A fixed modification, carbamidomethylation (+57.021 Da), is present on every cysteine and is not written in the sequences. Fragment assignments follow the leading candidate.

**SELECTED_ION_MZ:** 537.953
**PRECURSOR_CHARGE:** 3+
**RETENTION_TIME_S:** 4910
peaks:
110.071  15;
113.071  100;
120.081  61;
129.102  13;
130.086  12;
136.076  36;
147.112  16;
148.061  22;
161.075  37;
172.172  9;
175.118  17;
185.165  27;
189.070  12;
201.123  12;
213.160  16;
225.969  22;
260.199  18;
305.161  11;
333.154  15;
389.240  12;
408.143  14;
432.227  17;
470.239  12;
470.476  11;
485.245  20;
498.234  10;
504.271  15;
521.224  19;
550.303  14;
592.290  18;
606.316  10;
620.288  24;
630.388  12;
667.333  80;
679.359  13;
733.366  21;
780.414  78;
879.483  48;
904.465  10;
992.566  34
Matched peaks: immonium F = 120.081, y1-H2O = 129.102, y1-NH3 = 130.086, immonium Y = 136.076, y1 = 147.112, a2 = 161.075, int VL-CO = 185.165, b2 = 189.070, int VL = 213.160, y2 = 260.199, int GGAF = 333.154, y3 = 389.240, int YDE = 408.143, y4 = 504.271, b6 = 521.224, a7 = 592.290, b7 = 620.288, y5 = 667.333, b8 = 733.366, y6 = 780.414, y7 = 879.483, y8 = 992.566
Peptide: GMGGAFVLVLYDELK
Reliability: high
Also possible: n/a
Intensity explained: 65%
Cleavages seen: 10 of 14
Measured neutral mass: 1610.837 Da
Order taken from the database: G1-M2, G3-F6

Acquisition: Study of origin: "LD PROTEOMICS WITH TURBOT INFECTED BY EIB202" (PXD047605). The biological material was derived from Scophthalmus maximus. Recorded for this sample: material: liver lipid droplets; time: 48 hours post-injection; treatment: PBS injection (control). Cleaved with trypsin. Which instrument and fragmentation? Q Exactive HF and HCD.